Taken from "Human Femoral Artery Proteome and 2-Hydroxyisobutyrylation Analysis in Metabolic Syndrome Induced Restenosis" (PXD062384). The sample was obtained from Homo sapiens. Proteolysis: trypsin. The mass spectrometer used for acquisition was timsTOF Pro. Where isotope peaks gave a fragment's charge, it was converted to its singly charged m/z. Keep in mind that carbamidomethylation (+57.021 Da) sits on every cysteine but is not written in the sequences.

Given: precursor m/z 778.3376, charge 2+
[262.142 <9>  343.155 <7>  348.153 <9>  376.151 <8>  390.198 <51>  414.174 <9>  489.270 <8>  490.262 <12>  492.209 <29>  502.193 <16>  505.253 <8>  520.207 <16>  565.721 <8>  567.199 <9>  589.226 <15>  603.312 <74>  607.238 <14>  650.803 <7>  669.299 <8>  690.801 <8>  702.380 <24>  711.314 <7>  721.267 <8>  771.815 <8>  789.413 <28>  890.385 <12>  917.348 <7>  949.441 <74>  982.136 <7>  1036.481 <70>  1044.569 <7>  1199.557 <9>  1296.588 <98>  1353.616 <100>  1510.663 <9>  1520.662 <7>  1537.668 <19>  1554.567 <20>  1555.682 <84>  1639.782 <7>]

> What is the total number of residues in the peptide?
14 residues in total.

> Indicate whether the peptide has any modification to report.
No, none.

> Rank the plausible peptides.
DSGPYSCSVNVQDK
How sure: 99%

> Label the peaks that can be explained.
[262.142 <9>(y2)  343.155 <7>(?)  348.153 <9>(?)  376.151 <8>(?)  390.198 <51>(y3)  414.174 <9>(?)  489.270 <8>(y4)  490.262 <12>(?)  492.209 <29>(a5)  502.193 <16>(b5-H2O)  505.253 <8>(?)  520.207 <16>(b5)  565.721 <8>(?)  567.199 <9>(?)  589.226 <15>(b6-H2O)  603.312 <74>(y5)  607.238 <14>(b6)  650.803 <7>(?)  669.299 <8>(?)  690.801 <8>(?)  702.380 <24>(y6)  711.314 <7>(?)  721.267 <8>(?)  771.815 <8>(?)  789.413 <28>(y7)  890.385 <12>(?)  917.348 <7>(?)  949.441 <74>(y8)  982.136 <7>(?)  1036.481 <70>(y9)  1044.569 <7>(?)  1199.557 <9>(y10)  1296.588 <98>(y11)  1353.616 <100>(y12)  1510.663 <9>(?)  1520.662 <7>(?)  1537.668 <19>(?)  1554.567 <20>(?)  1555.682 <84>(prec)  1639.782 <7>(?)]

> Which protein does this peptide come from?
Endothelial cell-selective adhesion molecule (ESAM, Q96AP7), residues 120 to 133.